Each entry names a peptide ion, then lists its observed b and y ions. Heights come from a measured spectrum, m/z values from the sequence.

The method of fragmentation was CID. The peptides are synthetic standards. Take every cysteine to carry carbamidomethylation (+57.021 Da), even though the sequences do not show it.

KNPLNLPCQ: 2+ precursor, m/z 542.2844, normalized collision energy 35
227.14:8% b4 2+
243.15:12% b2
284.17:6% b5 2+
307.11:5% y2
340.20:5% b3
389.23:6% b7 2+
404.16:100% y3
453.28:17% b4
469.25:37% b8 2+
517.24:54% y4
567.32:21% b5
631.29:16% y5
680.41:76% b6
744.37:10% y6
777.46:5% b7
841.42:34% y7
937.49:52% b8
955.47:11% y8

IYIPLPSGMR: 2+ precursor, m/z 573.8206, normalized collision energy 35
175.12:1% y1
274.14:1% y5 2+
277.15:31% b2
306.16:1% y2
363.18:1% y3
379.20:4% y7 2+
390.24:32% b3
435.75:18% y8 2+
450.21:1% y4
487.29:3% b4
517.28:3% y9 2+
547.27:6% y5
600.38:3% b5
660.35:1% y6
697.43:1% b6
757.40:100% y7
784.46:1% b7
841.48:1% b8
870.49:10% y8
972.52:1% b9
1033.55:1% y9

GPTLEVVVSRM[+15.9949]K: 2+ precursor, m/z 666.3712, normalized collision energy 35
256.13:13% b3
294.15:13% y2
368.21:3% y6 2+
369.21:7% b4
417.75:3% y7 2+
450.25:22% y3
482.27:2% y8 2+
498.26:22% b5
519.80:17% b10 2+
537.28:67% y4
538.81:22% y9 2+
589.33:26% y10 2+
597.32:36% b6
636.35:95% y5
696.39:32% b7
735.42:100% y6
795.46:27% b8
834.49:86% y7
882.49:9% b9
963.53:53% y8
1038.59:35% b10
1076.61:10% y9
1177.66:9% y10
1185.63:39% b11

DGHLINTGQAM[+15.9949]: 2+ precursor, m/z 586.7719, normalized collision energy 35
166.05:5% y1
173.06:3% b2
237.09:47% y2
310.11:4% b3
365.15:7% y3
376.19:1% b7 2+
404.70:3% b8 2+
422.17:25% y4
423.20:16% b4
468.73:8% b9 2+
500.75:2% y9 2+
504.25:21% b10 2+
523.22:44% y5
529.26:8% y10 2+
536.28:94% b5
637.26:75% y6
650.33:48% b6
750.35:11% y7
751.37:38% b7
808.39:20% b8
863.43:4% y8
936.45:100% b9
1000.49:1% y9
1007.49:91% b10
1057.51:1% y10

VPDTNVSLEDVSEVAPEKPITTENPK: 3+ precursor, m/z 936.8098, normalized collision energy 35
294.65:1% y5 2+
312.16:3% b3
358.21:4% y3
413.20:7% b4
450.25:1% y8 2+
487.25:1% y4
514.29:12% y9 2+
527.25:24% b5
588.30:2% y5
626.31:25% b6
627.34:51% y11 2+
662.86:21% y12 2+
689.35:8% y6
712.39:18% y13 2+
713.35:6% b7
776.91:8% y14 2+
802.43:2% y7
820.43:17% y15 2+
826.43:6% b8
869.96:16% y16 2+
899.48:64% y8
927.48:24% y17 2+
955.47:7% b9
992.00:48% y18 2+
1027.58:12% y9
1048.54:44% y19 2+
1070.50:25% b10
1111.07:1% b21 2+
1141.59:66% y21 2+
1156.62:5% y10
1169.57:10% b11
1226.11:4% b23 2+
1253.67:100% y11
1256.60:3% b12
1283.13:4% b24 2+
1306.65:83% y24 2+
1324.71:31% y12
1385.64:17% b13
1423.78:6% y13
1484.71:3% b14
1555.75:15% b15
1639.85:3% y15
1738.92:1% y16
1781.84:2% b17
1909.94:1% b18
1982.99:1% y18

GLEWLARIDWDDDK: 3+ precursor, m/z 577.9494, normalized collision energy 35
171.11:5% b2
189.09:1% y3 2+
262.14:5% y2
300.16:6% b3
339.64:2% y5 2+
377.17:4% y3
397.15:2% y6 2+
413.73:29% b7 2+
453.70:2% y7 2+
470.27:10% b8 2+
486.23:9% b4
492.19:6% y4
527.79:15% b9 2+
531.75:24% y8 2+
567.26:51% y9 2+
599.32:12% b5
623.81:34% y10 2+
670.36:7% b6
678.27:18% y5
678.34:18% b11 2+
716.85:95% y11 2+
735.85:5% b12 2+
781.37:100% y12 2+
793.30:16% y6
793.37:16% b13 2+
826.46:6% b7
837.91:1% y13 2+
906.38:13% y7
939.54:1% b8
1054.57:1% b9
1062.49:1% y8
1133.52:1% y9
1240.65:1% b10

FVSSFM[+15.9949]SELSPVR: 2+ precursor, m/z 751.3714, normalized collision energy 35
247.14:10% b2
274.19:1% y2
334.18:6% b3
371.24:71% y3
394.22:1% y7 2+
421.21:2% b4
458.27:100% y4
541.27:12% y9 2+
568.28:4% b5
571.36:37% y5
584.79:5% y10 2+
628.30:83% y11 2+
677.84:5% y12 2+
700.40:15% y6
715.31:14% b6
787.43:42% y7
802.34:5% b7
931.39:12% b8
934.47:39% y8
1044.47:44% b9
1081.53:25% y9
1131.50:35% b10
1168.57:26% y10
1228.56:1% b11
1255.60:79% y11
1327.62:11% b12
1354.67:1% y12

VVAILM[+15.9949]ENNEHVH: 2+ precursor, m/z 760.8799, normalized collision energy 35
255.15:8% y2
270.18:21% b3
375.17:1% y6 2+
383.27:24% b4
392.20:16% y3
496.35:13% b5
513.21:13% y8 2+
521.25:12% y4
569.75:37% y9 2+
626.29:67% y10 2+
633.81:4% b11 2+
635.29:18% y5
643.38:13% b6
661.81:100% y11 2+
683.35:7% b12 2+
711.35:21% y12 2+
749.33:21% y6
772.43:5% b7
878.38:58% y7
886.47:12% b8
1000.51:9% b9
1025.41:96% y8
1129.56:20% b10
1138.49:96% y9
1251.58:10% y10
1266.61:10% b11
1322.62:16% y11
1365.68:34% b12

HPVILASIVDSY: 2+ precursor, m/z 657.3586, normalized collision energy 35
235.12:1% b2
269.11:13% y2
316.20:1% b6 2+
334.19:1% b3
359.72:1% b7 2+
384.14:13% y3
416.26:7% b8 2+
447.27:6% b4
465.79:19% b9 2+
483.21:14% y4
523.31:15% b10 2+
560.36:6% b5
566.82:100% b11 2+
596.29:6% y5
631.39:12% b6
683.32:7% y6
718.42:9% b7
754.36:3% y7
831.51:27% b8
867.45:4% y8
930.58:39% b9
980.53:1% y9
1045.60:18% b10
1079.60:1% y10
1132.64:7% b11

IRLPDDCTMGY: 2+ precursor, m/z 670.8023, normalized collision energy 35
239.10:22% y2
270.19:14% b2
298.18:1% b5 2+
355.70:2% b6 2+
370.14:12% y3
383.28:13% b3
471.19:6% y4
480.33:2% b4
486.23:10% b8 2+
551.75:39% b9 2+
580.27:100% b10 2+
595.36:11% b5
614.26:2% y10 2+
631.22:11% y5
710.38:19% b6
746.25:4% y6
861.28:1% y7
870.41:16% b7
958.33:19% y8
971.46:35% b8
1071.41:20% y9
1102.50:73% b9
1159.52:20% b10
1227.51:1% y10

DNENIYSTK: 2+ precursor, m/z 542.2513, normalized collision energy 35
230.08:22% b2
248.16:9% y2
306.17:1% y5 2+
335.19:61% y3
359.12:14% b3
363.20:1% y6 2+
427.72:4% y7 2+
473.16:10% b4
484.74:7% y8 2+
498.26:100% y4
586.25:40% b5
611.34:20% y5
725.38:47% y6
749.31:20% b6
836.34:6% b7
854.43:52% y7
937.39:4% b8
968.47:1% y8

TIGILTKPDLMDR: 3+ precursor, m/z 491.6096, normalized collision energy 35
175.12:1% y1
211.10:1% y3 2+
215.14:13% b2
267.64:1% y4 2+
272.16:2% b3
290.15:1% y2
325.15:1% y5 2+
364.24:1% b7 2+
373.68:2% y6 2+
385.24:6% b4
412.77:1% b8 2+
421.19:1% y3
437.73:3% y7 2+
470.28:1% b9 2+
488.25:1% y8 2+
498.33:1% b5
534.27:1% y4
544.79:33% y9 2+
592.34:1% b11 2+
599.38:1% b6
601.33:5% y10 2+
629.84:100% y11 2+
649.30:1% y5
649.85:1% b12 2+
686.39:1% y12 2+
727.47:1% b7
746.35:5% y6
824.52:1% b8
874.45:1% y7
975.49:1% y8
1052.64:1% b10
1201.66:1% y10